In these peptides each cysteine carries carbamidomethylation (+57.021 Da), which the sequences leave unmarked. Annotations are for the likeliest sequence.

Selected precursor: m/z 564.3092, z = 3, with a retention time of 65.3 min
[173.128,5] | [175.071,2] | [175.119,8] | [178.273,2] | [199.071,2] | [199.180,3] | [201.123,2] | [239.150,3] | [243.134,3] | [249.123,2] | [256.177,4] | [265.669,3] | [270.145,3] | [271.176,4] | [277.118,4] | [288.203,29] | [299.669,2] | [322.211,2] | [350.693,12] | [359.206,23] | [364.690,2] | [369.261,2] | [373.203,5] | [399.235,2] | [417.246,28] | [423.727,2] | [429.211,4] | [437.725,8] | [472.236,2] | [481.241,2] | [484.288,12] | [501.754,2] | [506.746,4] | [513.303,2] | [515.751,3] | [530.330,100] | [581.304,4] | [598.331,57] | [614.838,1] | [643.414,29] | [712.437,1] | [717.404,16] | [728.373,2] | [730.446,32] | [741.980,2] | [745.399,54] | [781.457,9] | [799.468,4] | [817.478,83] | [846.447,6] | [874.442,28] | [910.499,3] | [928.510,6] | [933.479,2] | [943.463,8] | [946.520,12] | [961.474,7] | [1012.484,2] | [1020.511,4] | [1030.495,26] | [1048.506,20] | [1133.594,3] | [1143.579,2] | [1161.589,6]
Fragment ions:
- y1, 175.119
- y2, 288.203
- y3, 417.246
- y4, 530.330
- y4++, 265.669
- y5, 643.414
- y5++, 322.211
- y6, 730.446
- y7, 817.478
- y8, 946.520
- b2, 256.177
- b3, 369.261
- b4, 484.288
- b5, 598.331
- b5++, 299.669
- b6, 745.399
- b6++, 373.203
- b7, 874.442
- b7++, 437.725
- b8, 961.474
- b8++, 481.241
- b9, 1048.506
- b10, 1161.589
- b10++, 581.304
- y2-NH3, 271.176
- y3-H2O, 399.235
- y4-NH3, 513.303
- y6-H2O, 712.437
- y7-H2O, 799.468
- y8-H2O, 928.510
- b2-NH3, 239.150
- b6-NH3, 728.373
- b6-NH3++, 364.690
- b7-NH3++, 429.211
- b8-H2O, 943.463
- b8-H2O++, 472.236
- b9-H2O, 1030.495
- b9-H2O++, 515.751
- b10-H2O, 1143.579
- a6, 717.404
- a7, 846.447
- a8, 933.479
- a9, 1020.511
- a10, 1133.594
- int SI-CO, 173.128
- int SS, 175.071
- int SI, 201.123
- int IE, 243.134
- int FE-CO, 249.123
- int FE, 277.118
Interpretation: VRIDNFESSIIEIR (confidence 0.98)
Mods: none
Explained intensity: 90%
Cleavages seen: 12 of 13
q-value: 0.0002
Source protein: Cell division control protein 45 (CDC45, Q08032)
Organism: Saccharomyces cerevisiae
Neutral mass: 1689.906 Da
Order not shown by the fragments: V1-R2

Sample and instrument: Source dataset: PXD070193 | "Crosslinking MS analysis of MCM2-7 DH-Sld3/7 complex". The material is from Saccharomyces cerevisiae. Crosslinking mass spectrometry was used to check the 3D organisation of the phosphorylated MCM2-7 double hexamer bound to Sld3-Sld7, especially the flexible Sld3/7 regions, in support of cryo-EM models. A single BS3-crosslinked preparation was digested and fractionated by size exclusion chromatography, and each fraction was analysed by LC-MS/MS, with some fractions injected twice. Conditions of this sample: run type: fraction series; material: purified MCM2-7 double hexamer-Sld3/Sld7 protein complex; treatment: BS3 crosslinking; dose: 5 mM BS3; extract: tryptic peptides, size exclusion enriched crosslinked peptides; fraction: SEC fraction 10. The protein sample was treated with trypsin for digestion. Spectrometer: Orbitrap Fusion Lumos.